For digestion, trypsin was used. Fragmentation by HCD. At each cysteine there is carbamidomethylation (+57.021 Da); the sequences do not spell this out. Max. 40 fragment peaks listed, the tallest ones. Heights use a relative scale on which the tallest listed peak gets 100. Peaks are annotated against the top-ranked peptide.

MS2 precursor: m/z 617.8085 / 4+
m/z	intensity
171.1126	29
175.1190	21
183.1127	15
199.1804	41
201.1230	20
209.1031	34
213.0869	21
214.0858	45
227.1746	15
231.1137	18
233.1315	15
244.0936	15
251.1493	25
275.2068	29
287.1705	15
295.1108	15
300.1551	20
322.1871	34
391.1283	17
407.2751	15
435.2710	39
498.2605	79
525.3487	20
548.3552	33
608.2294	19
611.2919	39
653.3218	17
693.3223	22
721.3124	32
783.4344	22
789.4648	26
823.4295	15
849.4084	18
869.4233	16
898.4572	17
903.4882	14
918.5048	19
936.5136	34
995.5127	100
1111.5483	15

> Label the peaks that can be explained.
199.1804 (a2), 209.1031 (int(AH)), 213.0869 (int(DP)), 227.1746 (b2), 244.0936 (int(QD)), 251.1493 (int(HL)), 275.2068 (y2), 295.1108 (int(FM(+15.99))), 300.1551 (y7+++), 322.1871 (int(LAH)), 391.1283 (int(M(+15.99)QD)), 407.2751 (a4), 435.2710 (b4), 498.2605 (y8++), 525.3487 (y4), 548.3552 (b5), 608.2294 (int(PDEEH)), 611.2919 (y10-NH3++), 693.3223 (y11++), 721.3124 (int(PDEEHL)), 783.4344 (y6), 789.4648 (b8-H2O), 898.4572 (y7), 918.5048 (b9-H2O), 936.5136 (b9), 995.5127 (y8)

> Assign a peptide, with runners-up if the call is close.
ILAHLTGTEFM(+15.99)QDPDEEHLKK
Reliability: very high, 99%

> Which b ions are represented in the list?
b2, b4, b5 and b9.

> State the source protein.
PDZ and LIM domain protein 7 (PDLIM7, Q9NR12), residues 169 to 189.

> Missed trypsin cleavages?
Missed sites: 1, after K20.

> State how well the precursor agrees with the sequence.
Calculation gives m/z 617.8086, hence an error of -0.2 ppm.